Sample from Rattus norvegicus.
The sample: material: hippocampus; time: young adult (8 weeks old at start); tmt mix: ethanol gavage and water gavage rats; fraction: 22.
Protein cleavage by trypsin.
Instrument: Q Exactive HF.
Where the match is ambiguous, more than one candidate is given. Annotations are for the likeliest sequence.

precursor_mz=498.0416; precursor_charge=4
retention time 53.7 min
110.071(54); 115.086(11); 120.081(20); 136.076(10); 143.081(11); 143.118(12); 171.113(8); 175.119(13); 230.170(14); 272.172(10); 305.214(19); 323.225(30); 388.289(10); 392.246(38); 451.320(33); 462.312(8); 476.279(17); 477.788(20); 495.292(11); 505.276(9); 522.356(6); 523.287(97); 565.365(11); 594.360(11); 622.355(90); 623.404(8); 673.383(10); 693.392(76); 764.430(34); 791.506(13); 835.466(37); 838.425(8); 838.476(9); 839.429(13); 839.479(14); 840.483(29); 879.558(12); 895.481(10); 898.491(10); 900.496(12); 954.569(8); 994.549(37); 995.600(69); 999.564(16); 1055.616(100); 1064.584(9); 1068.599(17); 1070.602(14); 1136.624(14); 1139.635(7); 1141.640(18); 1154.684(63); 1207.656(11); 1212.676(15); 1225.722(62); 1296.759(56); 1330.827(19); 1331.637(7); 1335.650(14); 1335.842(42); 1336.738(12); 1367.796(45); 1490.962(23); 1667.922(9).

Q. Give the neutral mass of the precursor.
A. 1988.137 Da = 4 × (m/z − 1.00728).

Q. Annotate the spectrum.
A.
115.086 internal AA-CO
136.076 immonium Y
143.081 internal AA
143.118 internal VA-CO
171.113 internal VA
175.119 y1
272.172 y2
305.214 whole tag
392.246 b1
477.788 y5^2
495.292 a2
505.276 b2-H2O
523.287 b2
594.360 a3
622.355 b3
693.392 b4
764.430 b5
791.506 y4
835.466 b6
954.569 y5
1055.616 y6
1154.684 y7
1225.722 y8
1296.759 y9
1367.796 y10

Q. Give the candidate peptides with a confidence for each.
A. {"[+304.2071]-SMVAAAVTYSK[+304.2071]PR": "99%"}

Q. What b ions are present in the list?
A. b1, b2, b3, b4, b5 and b6.

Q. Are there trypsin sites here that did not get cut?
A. None present.

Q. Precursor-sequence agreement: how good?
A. Against the calculated m/z of 498.0416, the error is -0.1 ppm.